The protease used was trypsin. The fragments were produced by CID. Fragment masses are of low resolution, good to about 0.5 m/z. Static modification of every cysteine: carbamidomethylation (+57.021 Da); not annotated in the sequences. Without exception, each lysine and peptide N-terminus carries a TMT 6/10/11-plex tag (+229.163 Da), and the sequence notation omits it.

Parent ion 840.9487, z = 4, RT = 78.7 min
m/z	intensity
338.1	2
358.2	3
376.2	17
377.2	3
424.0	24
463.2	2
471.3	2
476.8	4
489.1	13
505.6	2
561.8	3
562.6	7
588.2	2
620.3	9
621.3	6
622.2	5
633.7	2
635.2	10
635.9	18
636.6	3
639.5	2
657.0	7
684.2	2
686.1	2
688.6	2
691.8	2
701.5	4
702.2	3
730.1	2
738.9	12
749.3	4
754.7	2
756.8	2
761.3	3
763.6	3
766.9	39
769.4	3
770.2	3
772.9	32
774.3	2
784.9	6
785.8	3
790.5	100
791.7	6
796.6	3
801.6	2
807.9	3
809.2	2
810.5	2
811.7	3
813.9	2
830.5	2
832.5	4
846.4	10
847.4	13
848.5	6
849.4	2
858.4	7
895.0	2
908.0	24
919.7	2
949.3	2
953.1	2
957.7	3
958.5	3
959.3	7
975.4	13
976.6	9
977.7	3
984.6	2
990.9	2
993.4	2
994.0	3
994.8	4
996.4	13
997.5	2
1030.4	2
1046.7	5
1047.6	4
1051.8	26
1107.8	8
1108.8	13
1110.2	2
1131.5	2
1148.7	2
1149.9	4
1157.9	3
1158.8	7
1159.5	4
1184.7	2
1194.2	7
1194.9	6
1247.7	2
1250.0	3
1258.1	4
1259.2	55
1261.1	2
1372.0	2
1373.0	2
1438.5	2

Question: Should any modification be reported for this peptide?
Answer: No modifications to list.

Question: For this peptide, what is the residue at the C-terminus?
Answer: The residue is lysine (K).

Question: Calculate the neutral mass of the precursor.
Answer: 3359.766 Da, where the mass equals 4 times (m/z − 1.00728).

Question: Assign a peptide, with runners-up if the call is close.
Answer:
1. GETHQGIGLFPSNFVTADLTAEPEMIK (confidence 90%)

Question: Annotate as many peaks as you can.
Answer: 424.0 y(5)^2+, 376.2 y(1), 975.4 y(6), 489.1 a(3) or y(2), 635.2 b(10)^2+, 846.4 y(5), 976.6 y(6) isotope, 620.3 y(3), 1107.8 b(19)^2+, 749.3 y(4), 1258.1 b(22)^2+, 561.8 b(9)^2+, 358.2 y(1)-H2O, 377.2 y(1) isotope, 774.3 y(12)^2+

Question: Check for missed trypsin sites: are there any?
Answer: There are none.

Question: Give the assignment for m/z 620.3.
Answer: m/z 620.3, ion y(3), the last 3 residues (MIK), charge 1+.

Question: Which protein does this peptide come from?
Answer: Signal transducing adapter molecule 1 (STAM, Q92783), residues 250 to 276.

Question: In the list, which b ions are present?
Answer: b9, b10, b19 and b22.